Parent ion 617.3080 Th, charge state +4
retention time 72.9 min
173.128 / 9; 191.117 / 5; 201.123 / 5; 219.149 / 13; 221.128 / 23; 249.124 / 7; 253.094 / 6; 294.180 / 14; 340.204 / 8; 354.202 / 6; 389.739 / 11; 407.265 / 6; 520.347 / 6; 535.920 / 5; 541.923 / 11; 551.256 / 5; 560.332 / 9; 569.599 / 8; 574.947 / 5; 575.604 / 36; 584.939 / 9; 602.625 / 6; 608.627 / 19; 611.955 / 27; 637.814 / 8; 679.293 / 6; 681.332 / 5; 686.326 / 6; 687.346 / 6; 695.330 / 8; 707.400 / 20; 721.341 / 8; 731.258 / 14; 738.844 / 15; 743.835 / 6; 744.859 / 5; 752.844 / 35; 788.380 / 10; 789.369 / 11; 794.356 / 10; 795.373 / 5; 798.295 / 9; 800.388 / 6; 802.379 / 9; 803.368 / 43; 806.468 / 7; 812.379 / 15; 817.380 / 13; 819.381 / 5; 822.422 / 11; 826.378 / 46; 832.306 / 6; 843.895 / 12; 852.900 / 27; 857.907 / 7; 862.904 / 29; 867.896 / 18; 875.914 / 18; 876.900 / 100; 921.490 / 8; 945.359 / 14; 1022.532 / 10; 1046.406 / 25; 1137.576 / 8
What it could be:
#1 ALKGQFNFDHPDAFDNELIFK	0.60
#2 something else	0.40
Observed mass: 2465.203 Da
Identified fragments: 294.180 -> y2+, 407.265 -> y3+, 520.347 -> y4+, 721.341 -> b13++, 843.895 -> b15-NH3++

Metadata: Sample source (organism): Mus musculus. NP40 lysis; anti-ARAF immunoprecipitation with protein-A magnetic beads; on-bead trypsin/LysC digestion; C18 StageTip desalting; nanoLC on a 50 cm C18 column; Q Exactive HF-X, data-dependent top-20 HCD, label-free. The proteins had been digested by trypsin. MS2 spectra: HCD, acquired on Q Exactive HF-X.